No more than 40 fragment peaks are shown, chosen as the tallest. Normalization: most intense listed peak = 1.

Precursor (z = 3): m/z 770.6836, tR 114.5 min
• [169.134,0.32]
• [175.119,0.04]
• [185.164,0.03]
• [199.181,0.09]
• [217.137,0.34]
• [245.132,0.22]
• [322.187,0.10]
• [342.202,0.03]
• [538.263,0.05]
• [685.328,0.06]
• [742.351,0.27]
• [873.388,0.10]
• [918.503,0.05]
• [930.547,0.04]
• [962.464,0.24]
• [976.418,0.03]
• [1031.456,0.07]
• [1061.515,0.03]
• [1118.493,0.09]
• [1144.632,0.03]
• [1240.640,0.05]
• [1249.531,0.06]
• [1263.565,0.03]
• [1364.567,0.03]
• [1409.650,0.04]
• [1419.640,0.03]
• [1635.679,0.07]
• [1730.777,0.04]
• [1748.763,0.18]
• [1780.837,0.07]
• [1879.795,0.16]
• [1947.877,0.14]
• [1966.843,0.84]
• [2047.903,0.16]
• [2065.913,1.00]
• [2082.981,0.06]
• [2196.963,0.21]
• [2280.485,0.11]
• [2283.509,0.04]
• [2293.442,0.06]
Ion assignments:
| m/z | ion |
|---|---|
| 175.12 | y1 |
| 322.19 | y2 |
| 538.26 | y4 |
| 685.33 | y5 |
| 742.35 | y6 |
| 873.39 | y7 |
| 1031.46 | y9 |
| 1118.49 | y10 |
| 1249.53 | y11 |
| 1364.57 | y12 |
| 1635.68 | y14 |
| 1748.76 | y15 |
| 1879.80 | y16 |
| 1966.84 | y17 |
| 2065.91 | y18 |
| 2196.96 | y19 |
| 245.13 | b2 |
| 1061.52 | b9 |
| 1730.78 | y15-H2O |
| 2047.90 | y18-H2O |
| 1419.64 | b13-H2O |
| 217.14 | a2 |
Best match: LMVSMLDRDMSGTMGFSEFR [almost certain, 99%]
Monoisotopic mass: 2309.0313 Da; Bonds covered: 16 of 19; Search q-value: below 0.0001; Protein's organism: Rattus norvegicus; Neutral mass: 2309.029 Da; Order taken from the database: D7-R8, G12-T13, S17-E18

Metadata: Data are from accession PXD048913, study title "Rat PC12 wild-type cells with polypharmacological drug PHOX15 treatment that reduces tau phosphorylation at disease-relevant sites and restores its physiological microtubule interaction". The biological source of the sample is Rattus norvegicus. The sample was digested using trypsin. Instrument: Q Exactive.